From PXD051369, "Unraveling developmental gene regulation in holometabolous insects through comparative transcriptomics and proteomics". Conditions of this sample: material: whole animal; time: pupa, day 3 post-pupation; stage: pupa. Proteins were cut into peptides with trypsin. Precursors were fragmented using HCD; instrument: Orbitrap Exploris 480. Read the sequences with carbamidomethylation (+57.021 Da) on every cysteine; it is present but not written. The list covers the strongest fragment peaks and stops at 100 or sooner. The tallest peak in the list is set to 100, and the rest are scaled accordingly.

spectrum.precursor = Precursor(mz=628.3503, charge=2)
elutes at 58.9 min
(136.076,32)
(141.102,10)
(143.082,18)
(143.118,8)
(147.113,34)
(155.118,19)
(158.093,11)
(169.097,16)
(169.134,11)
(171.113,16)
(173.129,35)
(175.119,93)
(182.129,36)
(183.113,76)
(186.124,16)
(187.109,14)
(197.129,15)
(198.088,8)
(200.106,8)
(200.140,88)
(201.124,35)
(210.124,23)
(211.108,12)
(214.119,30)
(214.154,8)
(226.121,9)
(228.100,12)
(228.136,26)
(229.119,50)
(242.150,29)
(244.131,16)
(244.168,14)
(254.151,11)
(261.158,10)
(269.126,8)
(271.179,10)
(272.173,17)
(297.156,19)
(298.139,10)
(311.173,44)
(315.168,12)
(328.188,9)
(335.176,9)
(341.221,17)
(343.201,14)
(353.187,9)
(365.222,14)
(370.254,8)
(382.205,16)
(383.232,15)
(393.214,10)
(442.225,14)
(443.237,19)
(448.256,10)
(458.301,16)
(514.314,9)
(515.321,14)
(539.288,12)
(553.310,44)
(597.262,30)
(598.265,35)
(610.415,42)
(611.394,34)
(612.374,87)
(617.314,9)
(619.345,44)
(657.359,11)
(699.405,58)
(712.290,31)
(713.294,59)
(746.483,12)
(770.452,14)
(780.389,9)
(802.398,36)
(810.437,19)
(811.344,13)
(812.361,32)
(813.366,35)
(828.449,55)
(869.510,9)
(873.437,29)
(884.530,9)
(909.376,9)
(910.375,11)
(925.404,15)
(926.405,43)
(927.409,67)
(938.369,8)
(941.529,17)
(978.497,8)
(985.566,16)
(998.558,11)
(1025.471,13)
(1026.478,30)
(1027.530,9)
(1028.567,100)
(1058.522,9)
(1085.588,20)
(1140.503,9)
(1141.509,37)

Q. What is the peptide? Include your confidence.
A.
  QVSIESPGPTIK	99%

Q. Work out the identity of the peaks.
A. y1 = 147.113, a2 = 200.140, b2-H2O = 210.124, b2-NH3 = 211.108, b2 = 228.136, b3-H2O = 297.156, b3-NH3 = 298.139, b3 = 315.168, y4 = 458.301, y5 = 515.321, b5-H2O = 539.288, y6 = 612.374, precursor-H2O++ = 619.345, y7 = 699.405, b8-H2O = 780.389, y8-H2O = 810.437, y8 = 828.449, y9 = 941.529, b10-H2O = 978.497, y10 = 1028.567